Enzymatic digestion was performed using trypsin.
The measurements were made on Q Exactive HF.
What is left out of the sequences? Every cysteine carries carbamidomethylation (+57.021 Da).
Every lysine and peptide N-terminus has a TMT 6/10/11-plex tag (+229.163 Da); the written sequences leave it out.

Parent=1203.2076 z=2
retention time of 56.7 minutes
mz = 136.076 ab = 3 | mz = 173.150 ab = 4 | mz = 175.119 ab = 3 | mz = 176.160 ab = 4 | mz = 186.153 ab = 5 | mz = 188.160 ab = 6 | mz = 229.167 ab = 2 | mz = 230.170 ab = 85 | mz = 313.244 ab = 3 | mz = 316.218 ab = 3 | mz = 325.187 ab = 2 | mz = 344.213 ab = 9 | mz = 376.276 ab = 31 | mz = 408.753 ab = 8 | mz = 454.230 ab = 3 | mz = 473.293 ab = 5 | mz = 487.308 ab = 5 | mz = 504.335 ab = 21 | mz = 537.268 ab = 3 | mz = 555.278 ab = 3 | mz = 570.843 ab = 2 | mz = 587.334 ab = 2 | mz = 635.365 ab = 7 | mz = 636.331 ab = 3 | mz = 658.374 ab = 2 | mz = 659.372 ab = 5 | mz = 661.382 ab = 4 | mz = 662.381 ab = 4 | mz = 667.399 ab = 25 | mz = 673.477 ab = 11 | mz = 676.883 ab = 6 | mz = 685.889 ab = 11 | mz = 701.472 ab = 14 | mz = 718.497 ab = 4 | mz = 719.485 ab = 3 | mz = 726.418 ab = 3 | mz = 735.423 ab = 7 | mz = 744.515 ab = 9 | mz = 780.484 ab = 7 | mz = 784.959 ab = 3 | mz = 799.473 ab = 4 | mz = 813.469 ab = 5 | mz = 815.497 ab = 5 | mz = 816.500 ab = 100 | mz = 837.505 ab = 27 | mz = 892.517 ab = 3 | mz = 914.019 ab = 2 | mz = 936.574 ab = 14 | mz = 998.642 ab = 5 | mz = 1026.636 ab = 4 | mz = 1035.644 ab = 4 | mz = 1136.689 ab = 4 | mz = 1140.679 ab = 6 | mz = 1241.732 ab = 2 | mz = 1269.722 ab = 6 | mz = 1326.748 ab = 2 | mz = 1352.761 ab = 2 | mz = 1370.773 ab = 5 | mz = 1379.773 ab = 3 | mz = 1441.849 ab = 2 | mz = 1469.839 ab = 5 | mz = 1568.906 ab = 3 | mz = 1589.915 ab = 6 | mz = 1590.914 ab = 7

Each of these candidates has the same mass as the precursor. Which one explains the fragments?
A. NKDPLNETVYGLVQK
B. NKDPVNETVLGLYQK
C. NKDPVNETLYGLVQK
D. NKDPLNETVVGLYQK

D (NKDPLNETVVGLYQK).

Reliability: very high, 99%
What each peak is: 136.076 [imm. Y], 230.170 [cleaved tag], 316.218 [a1], 325.187 [internal PLN], 344.213 [b1], 376.276 [y1], 454.230 [internal PLNE], 473.293 [internal KD], 487.308 [y2-17], 504.335 [y2], 555.278 [internal PLNET], 635.365 [b7(2+)], 667.399 [y3], 673.477 [a2], 676.883 [b8-18(2+)], 685.889 [b8(2+)], 701.472 [b2], 726.418 [b9-18(2+)], 735.423 [b9(2+)], 780.484 [y4], 784.959 [b10(2+)], 799.473 [b3-17], 813.469 [b11(2+)], 816.500 [b3], 837.505 [y5], 936.574 [y6], 998.642 [a5], 1026.636 [b5], 1035.644 [y7], 1136.689 [y8], 1140.679 [b6], 1241.732 [a7], 1269.722 [b7], 1352.761 [b8-18], 1370.773 [b8], 1379.773 [y10], 1441.849 [a9], 1469.839 [b9], 1568.906 [b10], 1589.915 [y12], 1590.914 [y12 iso1]